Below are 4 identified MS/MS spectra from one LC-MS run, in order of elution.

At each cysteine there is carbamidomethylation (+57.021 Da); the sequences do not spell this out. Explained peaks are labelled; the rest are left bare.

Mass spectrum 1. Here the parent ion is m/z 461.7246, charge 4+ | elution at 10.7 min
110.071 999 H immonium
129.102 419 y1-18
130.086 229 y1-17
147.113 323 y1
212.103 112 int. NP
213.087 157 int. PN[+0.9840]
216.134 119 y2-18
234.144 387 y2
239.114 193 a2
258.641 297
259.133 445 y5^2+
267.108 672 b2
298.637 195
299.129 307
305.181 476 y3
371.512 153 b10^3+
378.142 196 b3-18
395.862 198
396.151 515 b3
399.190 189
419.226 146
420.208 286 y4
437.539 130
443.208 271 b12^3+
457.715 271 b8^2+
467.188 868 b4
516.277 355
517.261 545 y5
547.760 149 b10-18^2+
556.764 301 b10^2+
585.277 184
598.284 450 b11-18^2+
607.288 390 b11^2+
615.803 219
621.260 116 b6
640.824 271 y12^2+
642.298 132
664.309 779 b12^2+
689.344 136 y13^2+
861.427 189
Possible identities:
* HEEAPGHRPTTNPN[+0.9840]ASK 95%

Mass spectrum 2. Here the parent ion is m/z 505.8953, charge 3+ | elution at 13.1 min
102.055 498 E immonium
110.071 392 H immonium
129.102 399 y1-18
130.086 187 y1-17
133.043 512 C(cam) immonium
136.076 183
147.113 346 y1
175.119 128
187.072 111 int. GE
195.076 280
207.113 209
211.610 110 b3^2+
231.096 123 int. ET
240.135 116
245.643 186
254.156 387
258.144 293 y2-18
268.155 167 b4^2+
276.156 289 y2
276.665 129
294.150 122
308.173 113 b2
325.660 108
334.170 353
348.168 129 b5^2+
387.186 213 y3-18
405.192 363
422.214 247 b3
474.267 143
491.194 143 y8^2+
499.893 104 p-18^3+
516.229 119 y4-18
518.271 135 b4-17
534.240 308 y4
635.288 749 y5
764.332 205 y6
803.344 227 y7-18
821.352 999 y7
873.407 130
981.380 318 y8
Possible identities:
* [+42.0106]-KHNLCGETEEEK 99%

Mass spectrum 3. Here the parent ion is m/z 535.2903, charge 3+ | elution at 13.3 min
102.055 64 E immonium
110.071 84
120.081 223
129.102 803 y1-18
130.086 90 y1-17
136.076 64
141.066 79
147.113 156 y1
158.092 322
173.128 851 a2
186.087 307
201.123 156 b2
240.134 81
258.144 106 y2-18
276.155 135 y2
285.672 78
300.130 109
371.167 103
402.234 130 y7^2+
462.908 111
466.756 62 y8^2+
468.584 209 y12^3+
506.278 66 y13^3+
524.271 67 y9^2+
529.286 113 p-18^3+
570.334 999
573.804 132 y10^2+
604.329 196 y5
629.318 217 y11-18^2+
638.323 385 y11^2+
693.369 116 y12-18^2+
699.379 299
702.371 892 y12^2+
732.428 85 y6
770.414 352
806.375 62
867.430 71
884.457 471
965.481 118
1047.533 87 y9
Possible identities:
* SIKEVDEAKAKEEK 99%

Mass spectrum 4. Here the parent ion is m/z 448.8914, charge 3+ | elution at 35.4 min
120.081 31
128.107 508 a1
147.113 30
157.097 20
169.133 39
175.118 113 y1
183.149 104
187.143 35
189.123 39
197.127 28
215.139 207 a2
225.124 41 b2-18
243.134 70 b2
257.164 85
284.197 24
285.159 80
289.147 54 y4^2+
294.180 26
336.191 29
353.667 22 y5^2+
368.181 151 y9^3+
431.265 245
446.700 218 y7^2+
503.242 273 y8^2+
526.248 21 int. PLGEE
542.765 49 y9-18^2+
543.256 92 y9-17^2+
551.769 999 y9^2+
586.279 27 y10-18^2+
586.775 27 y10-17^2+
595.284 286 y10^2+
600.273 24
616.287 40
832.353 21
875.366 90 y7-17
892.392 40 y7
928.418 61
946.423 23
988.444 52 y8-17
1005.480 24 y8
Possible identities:
* [+42.0106]-LSPLGEEMRDR 99%

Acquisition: This sample is of Homo sapiens origin. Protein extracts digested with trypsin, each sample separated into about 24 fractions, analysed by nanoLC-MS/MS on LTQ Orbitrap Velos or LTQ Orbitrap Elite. Digestion: trypsin. Fragmentation by HCD.